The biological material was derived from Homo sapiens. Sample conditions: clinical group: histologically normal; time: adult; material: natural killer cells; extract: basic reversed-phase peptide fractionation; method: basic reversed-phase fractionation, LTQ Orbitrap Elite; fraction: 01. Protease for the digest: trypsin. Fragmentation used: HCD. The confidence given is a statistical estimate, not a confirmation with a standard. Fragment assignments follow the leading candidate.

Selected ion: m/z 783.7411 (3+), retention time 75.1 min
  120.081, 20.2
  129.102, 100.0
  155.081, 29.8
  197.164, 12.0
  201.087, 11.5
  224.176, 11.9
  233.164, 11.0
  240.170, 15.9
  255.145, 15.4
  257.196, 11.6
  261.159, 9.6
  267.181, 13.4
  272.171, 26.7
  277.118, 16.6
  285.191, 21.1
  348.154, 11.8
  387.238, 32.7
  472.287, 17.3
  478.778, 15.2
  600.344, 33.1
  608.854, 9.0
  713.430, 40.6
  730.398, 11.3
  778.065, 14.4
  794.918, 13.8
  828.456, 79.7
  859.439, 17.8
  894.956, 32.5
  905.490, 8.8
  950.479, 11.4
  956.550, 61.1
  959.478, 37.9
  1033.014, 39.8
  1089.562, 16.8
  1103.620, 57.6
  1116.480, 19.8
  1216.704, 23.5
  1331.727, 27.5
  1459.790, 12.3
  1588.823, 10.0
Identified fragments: y2 = 272.171, y4 = 472.287, y5 = 600.344, y6 = 713.430, y7 = 828.456, y8 = 956.550, y8²⁺ = 478.778, y9 = 1103.620, y10 = 1216.704, y10²⁺ = 608.854, y11 = 1331.727, y12 = 1459.790, y12²⁺ = 730.398, y13 = 1588.823, y13²⁺ = 794.918, y14²⁺ = 859.439, y15²⁺ = 894.956, y16²⁺ = 959.478, y17²⁺ = 1033.014, y18²⁺ = 1089.562, b2 = 285.191, y2-NH3 = 255.145, y16-H2O²⁺ = 950.479, b2-H2O = 267.181, b9-NH3 = 1116.480, a2 = 257.196, precursor-NH3³⁺ = 778.065, int(EA) = 201.087, int(LF-CO) = 233.164, int(LF) = 261.159, int(FE) = 277.118, int(FEA) = 348.154, imm(F) = 120.081
Putative peptide: [+43.0058]-KLFEAEEQDLFKDIQSLPR 99%
Modified residues: carbamylation on the N-terminus
Chemical formula: C105H165N27O34
Monoisotopic mass: 2348.2012 Da
Backbone bonds with an ion: 16 of 18
From protein: EH domain-containing protein 1 (EHD1, Q9H4M9)